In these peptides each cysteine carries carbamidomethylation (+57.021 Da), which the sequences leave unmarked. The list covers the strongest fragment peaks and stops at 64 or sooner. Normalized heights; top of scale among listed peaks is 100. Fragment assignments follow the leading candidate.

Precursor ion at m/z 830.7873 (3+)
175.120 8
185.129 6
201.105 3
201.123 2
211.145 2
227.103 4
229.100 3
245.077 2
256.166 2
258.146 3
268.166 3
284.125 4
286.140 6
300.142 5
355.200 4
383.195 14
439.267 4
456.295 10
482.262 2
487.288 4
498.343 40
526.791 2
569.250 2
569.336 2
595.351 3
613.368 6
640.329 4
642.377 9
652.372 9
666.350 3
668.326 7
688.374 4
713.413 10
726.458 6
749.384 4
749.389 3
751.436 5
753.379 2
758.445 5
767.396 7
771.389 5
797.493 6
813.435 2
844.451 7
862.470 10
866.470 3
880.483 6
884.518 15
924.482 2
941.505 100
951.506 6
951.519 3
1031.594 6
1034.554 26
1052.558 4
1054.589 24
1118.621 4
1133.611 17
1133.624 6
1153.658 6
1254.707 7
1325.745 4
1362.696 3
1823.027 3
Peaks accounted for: 175.120 (y1 +R) | 456.295 (y4 +PAL) | 642.377 (y5 +W) | 713.413 (y6 +A) | 844.451 (y7 +M) | 941.505 (y8 +P) | 1054.589 (y9 +L) | 1153.658 (y10 +V) | 1254.707 (y11 +T) | 1325.745 (y12 +A) | 1823.027 (y17) | 286.140 (b3 +DGL) | 383.195 (b4 +P) | 668.326 (b7 +EGV) | 439.267 (y4-NH3) | 924.482 (y8-NH3) | 258.146 (a3) | 355.200 (a4) | 640.329 (a7) | 185.129 (internal LA) | 201.105 (internal PM-CO) | 201.123 (internal VT) | 211.145 (internal LP) | 227.103 (internal PE) | 229.100 (internal PM) | 268.166 (internal GLP) | 284.125 (internal PEG)
Proposed sequence: DGLPEGVPSVTLATVLPMAWPALR, probability 99%
Monoisotopic mass: 2489.3352 Da | Precursor mass error: +1.9 ppm | Intensity explained: 52% | Backbone bonds with an ion: 13 of 23 | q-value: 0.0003 | Protein: Preprotein translocase subunit SecA (SRIMR7_19080, A0ABY3Z1X5) | Residues: 85-108 | Species: Streptomyces rimosus | Residues whose order the peaks leave open: D1-L3, E5-V7, P8-L12, P21-L23

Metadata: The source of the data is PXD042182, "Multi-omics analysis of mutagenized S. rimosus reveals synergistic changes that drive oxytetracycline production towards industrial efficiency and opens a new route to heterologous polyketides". Taxon: Streptomyces rimosus subsp. rimosus. Recorded for this sample: material: cells. The digesting enzyme was trypsin. These spectra were measured on Q Exactive HF. Fragment m/z values are singly charged equivalents where a charge could be assigned, and as recorded otherwise.